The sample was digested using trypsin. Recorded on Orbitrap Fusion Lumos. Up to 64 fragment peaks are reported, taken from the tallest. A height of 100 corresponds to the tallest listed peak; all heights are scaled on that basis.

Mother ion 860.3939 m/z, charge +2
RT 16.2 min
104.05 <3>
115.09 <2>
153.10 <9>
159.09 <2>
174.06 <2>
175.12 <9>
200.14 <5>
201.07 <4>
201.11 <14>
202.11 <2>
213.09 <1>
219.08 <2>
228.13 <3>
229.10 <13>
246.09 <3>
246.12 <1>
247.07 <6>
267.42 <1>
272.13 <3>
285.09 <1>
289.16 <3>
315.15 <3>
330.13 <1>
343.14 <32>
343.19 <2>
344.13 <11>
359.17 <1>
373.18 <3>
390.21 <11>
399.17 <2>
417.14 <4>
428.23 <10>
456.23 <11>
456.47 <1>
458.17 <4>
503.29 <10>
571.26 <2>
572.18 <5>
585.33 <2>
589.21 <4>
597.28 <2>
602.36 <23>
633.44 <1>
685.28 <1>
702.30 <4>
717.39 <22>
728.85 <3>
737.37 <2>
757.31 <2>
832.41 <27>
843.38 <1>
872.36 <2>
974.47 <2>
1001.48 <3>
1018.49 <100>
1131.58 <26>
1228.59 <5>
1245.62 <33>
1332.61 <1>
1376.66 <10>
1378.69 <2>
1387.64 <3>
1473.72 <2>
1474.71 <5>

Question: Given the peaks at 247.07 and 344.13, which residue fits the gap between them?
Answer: Taking the difference yields 97.06, in agreement with proline (P), residue mass 97.05.

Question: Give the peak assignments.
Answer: 1245.62 = y10; 343.14 = int. PMN; 1131.58 = y9; 390.21 = y3; 344.13 = b3; 503.29 = y4; 1376.66 = y11; 175.12 = y1; 247.07 = b2; 1228.59 = y10-17; 572.18 = b5-17; 417.14 = int. WDD; 589.21 = b5; 458.17 = int. DPMN; 104.05 = M immonium; 728.85 = y12-17^2; 272.13 = y2-17; 373.18 = y3-17; 289.16 = y2; 219.08 = a2; 737.37 = y12^2; 159.09 = W immonium; 1473.72 = y12

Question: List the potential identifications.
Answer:
1) MDPMNVWDDIITNR (0.99)

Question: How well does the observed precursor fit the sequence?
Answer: Theoretical m/z 860.3951; mass error -1.4 ppm.

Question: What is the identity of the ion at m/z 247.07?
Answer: You are looking at b2 at m/z 247.07, which corresponds to the first 2 residues (MD), charge 1+.

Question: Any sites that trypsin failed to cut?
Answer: There are none.

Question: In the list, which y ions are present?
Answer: y1, y2, y3, y4, y9, y10, y11 and y12.